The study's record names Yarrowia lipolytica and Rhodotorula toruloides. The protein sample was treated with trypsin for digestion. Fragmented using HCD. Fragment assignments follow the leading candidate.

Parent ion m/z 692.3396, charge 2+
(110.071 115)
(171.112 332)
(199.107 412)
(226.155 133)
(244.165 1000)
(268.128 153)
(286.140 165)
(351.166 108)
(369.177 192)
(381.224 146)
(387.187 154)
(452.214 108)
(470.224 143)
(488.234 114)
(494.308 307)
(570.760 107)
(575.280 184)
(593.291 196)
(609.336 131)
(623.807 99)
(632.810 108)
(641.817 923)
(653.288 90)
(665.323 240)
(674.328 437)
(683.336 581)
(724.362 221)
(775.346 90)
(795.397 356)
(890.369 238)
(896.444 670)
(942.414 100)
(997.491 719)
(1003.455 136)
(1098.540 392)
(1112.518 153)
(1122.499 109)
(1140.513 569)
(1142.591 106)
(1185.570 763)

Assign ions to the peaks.
imm. H = 110.071, a2 = 171.112, b2 = 199.107, y2-H2O = 226.155, y2 = 244.165, b3-H2O = 268.128, b3 = 286.140, b4-H2O = 369.177, y3 = 381.224, b4 = 387.187, b5-H2O = 470.224, b5 = 488.234, y4 = 494.308, b11 2+ = 570.760, y11 2+ = 593.291, y5 = 609.336, y12-H2O 2+ = 632.810, y12 2+ = 641.817, prec-H2O 2+ = 683.336, y6 = 724.362, b8 = 775.346, y7 = 795.397, b9 = 890.369, y8 = 896.444, y9 = 997.491, b10 = 1003.455, y10 = 1098.540, a11 = 1112.518, b11-H2O = 1122.499, b11 = 1140.513, y11 = 1185.570

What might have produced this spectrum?
TPSTTTADDLHPK 0.99

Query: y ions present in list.
y2, y3, y4, y5, y6, y7, y8, y9, y10, y11 and y12.